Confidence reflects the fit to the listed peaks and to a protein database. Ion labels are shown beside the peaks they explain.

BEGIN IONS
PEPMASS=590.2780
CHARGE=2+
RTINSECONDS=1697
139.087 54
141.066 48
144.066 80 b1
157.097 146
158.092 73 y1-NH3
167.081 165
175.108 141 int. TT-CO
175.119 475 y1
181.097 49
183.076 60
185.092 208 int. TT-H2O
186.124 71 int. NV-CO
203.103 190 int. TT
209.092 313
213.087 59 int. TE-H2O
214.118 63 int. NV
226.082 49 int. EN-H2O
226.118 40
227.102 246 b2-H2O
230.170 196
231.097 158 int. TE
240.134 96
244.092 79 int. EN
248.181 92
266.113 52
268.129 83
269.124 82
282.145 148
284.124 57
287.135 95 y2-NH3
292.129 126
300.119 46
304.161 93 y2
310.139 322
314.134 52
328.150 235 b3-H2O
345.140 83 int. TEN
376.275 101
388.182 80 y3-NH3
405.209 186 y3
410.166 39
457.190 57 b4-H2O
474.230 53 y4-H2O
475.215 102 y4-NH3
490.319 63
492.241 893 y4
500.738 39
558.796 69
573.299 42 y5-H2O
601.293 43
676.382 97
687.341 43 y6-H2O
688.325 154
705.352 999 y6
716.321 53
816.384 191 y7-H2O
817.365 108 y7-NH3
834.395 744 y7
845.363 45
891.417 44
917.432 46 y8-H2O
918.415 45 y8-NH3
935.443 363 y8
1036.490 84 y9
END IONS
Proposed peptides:
1. (+42.01)-TTTENVSTER | very strong
Modified residues: acetylation on the N-terminus
Matched intensity: 68%
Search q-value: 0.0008
Taxon: Drosophila melanogaster

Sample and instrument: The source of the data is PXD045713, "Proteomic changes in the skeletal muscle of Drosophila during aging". The sample was sourced from Drosophila melanogaster. Sample details: run type: fraction series; strain: w1118; material: thorax (skeletal muscle), male; mixed conditions: age 1 week and 8 weeks; fraction: 8. The enzyme used for digestion was trypsin. These are HCD spectra acquired on Orbitrap Fusion.